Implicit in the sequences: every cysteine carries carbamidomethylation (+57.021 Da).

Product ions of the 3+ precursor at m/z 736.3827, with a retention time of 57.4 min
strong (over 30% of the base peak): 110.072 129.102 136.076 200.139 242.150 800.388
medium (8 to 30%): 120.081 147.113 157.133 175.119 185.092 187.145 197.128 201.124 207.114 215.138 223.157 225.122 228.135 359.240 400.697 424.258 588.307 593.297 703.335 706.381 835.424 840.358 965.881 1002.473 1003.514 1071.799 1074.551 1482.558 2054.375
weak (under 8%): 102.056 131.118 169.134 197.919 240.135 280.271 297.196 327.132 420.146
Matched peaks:
102.056 → Imm-E
110.072 → Imm-H
175.119 → y1
187.145 → LT-CO internal
197.128 → LT-H2O internal
200.139 → a2
215.138 → LT internal
228.135 → b2
327.132 → PDN internal
359.240 → y3
400.697 → y7++
588.307 → y5
593.297 → b5
703.335 → y6
706.381 → b6
800.388 → y7
835.424 → b7
1002.473 → y9
1003.514 → b9-H2O
1074.551 → b10-H2O
Best candidate: NIVEHIEVSALTTPDNDLAR
Probability correct: 0.99
Mods: none | Molecular formula: C94H155N27O34 | Calculated monoisotopic mass: 2206.1230 Da | Error: +1.5 ppm | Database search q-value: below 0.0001 | From protein: ABC transporter permease (FUT82_07555, A0A0B7GVT5) | Location: 225-244

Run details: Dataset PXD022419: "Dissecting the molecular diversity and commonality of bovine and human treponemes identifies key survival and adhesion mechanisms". The sample: material: cell pellet. Cleaved with trypsin. Recorded on Q Exactive.